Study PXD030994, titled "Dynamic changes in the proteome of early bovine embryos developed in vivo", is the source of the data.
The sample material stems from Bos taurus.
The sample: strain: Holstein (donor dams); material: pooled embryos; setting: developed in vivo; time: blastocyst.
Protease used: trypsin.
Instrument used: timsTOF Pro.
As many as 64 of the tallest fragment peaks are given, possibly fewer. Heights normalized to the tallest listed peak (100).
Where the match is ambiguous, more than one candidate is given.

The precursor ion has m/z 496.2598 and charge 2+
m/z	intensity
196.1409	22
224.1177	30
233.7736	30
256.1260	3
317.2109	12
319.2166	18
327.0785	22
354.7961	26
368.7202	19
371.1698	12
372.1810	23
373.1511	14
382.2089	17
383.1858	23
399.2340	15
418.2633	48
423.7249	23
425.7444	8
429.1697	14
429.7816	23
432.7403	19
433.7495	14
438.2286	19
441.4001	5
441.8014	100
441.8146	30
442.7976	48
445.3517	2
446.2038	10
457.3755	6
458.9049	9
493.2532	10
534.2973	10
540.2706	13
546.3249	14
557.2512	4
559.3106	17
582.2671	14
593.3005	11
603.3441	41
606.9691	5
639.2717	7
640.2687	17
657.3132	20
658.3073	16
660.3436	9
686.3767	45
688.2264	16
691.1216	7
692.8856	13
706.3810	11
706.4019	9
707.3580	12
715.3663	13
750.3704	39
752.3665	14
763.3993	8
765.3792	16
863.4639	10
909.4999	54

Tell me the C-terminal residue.
Lysine, symbol K.

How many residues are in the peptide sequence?
Residues: 9.

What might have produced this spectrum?
QLM[Oxidation]GQTLGK - 0.90

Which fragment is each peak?
y4: 418.2633
y7-64: 686.3767
y6: 603.3441
y7: 750.3704
y8-17^2: 423.7249
b4-64: 382.2089
y5: 546.3249
b3-18: 371.1698
b4: 446.2038
y8: 863.4639

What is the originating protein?
MYB binding protein 1a (MYBBP1A, E1BKX3), residues 1067 to 1075.